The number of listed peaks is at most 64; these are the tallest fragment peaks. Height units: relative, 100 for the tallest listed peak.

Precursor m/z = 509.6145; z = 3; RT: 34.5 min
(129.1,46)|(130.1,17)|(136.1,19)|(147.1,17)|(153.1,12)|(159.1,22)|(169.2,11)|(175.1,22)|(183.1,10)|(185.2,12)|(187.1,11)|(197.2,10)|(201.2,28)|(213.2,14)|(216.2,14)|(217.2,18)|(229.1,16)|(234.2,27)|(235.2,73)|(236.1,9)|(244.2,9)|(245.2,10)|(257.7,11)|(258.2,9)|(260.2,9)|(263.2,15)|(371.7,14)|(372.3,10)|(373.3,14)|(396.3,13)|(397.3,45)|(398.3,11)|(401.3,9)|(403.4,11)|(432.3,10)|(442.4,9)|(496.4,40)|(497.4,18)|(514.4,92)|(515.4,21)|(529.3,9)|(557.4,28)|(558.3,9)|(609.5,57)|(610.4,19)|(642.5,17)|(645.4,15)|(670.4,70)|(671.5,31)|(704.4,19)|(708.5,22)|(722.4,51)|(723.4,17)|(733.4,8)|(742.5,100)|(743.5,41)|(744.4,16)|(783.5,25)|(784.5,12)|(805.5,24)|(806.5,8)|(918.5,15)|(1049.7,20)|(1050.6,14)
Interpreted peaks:
m/z 147.1: y(1) +K
m/z 234.2: y(2) +S
m/z 397.3: y(3) +Y
m/z 496.4: y(4) +V
m/z 609.5: y(5) +L
m/z 708.5: y(6) +V
m/z 805.5: y(7) +P
m/z 403.4: y(7) 2+
m/z 1049.7: y(9) +PF
m/z 263.2: b(2) +DF
m/z 722.4: b(6)
m/z 918.5: b(8) +PV
m/z 129.1: y(1)-H2O
m/z 216.2: y(2)-H2O
m/z 217.2: y(2)-NH3
m/z 245.2: b(2)-H2O
m/z 704.4: b(6)-H2O
m/z 401.3: b(7)-H2O 2+
m/z 235.2: a(2)
m/z 136.1: imm(Y)
m/z 398.3: y(3) M+1
m/z 497.4: y(4) M+1
m/z 610.4: y(5) M+1
m/z 723.4: b(6) M+1
m/z 806.5: y(7) M+1
m/z 1050.6: y(9) M+1
ID: DFSKPFPVLVYSK, probability 0.99
PTMs: none | Formula: C75H111N15O19 | Bond coverage: 9 of 12 | Source protein: L-threonylcarbamoyladenylate synthase (Nmar_1427, A9A3R1) | Residues: 53-65 | Protein's organism: Nitrosopumilus maritimus | Observed mass: 1525.822 Da | Residues the ladder does not order: D1-F2, S3-K4, P5-F6

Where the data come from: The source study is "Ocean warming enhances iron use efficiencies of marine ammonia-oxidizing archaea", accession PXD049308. This one is from Nitrosopumilus maritimus SCM1. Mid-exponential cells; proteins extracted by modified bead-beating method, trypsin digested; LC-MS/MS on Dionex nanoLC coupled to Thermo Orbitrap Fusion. Enzyme used for proteolysis: trypsin. Instrument | Orbitrap Fusion. Fragment tolerance: 0.5 m/z.